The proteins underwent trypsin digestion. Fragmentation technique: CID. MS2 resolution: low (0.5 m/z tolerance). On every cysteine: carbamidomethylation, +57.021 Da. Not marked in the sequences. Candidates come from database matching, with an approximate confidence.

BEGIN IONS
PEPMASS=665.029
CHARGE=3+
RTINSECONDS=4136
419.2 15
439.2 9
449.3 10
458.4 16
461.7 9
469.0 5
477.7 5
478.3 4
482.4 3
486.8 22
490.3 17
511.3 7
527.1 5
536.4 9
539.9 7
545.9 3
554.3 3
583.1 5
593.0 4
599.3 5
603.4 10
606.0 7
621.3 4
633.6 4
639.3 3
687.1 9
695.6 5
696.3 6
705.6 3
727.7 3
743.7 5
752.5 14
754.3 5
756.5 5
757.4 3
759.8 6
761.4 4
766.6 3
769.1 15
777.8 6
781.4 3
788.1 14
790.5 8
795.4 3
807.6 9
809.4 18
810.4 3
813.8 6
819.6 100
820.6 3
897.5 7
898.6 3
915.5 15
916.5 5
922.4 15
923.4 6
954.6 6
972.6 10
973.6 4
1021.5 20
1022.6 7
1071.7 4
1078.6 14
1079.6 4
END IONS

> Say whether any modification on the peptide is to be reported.
None.

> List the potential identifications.
NPQVPCILVGPGTGIAPFR (0.99)

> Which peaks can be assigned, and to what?
419.2 is y3; 490.3 is y4; 603.4 is y5; 761.4 is y7; 915.5 is y9; 458.4 is y9^2; 972.6 is y10; 486.8 is y10^2; 1071.7 is y11; 593.0 is y12^2; 439.2 is b4; 696.3 is b6; 809.4 is b7; 922.4 is b8; 461.7 is b8^2; 1021.5 is b9; 511.3 is b9^2; 1078.6 is b10; 752.5 is b15^2; 788.1 is b16^2; 449.3 is y9-H2O^2; 769.1 is y15-H2O^2; 687.1 is b14-H2O^2; 536.4 is y11^2 or b5; 810.4 is b7 M+1; 916.5 is y9 M+1; 923.4 is b8 M+1; 973.6 is y10 M+1; 1022.6 is b9 M+1; 1079.6 is b10 M+1

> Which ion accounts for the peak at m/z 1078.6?
At m/z 1078.6 the ion is b10, which denotes the first 10 residues (NPQVPCILVG), charge 1+.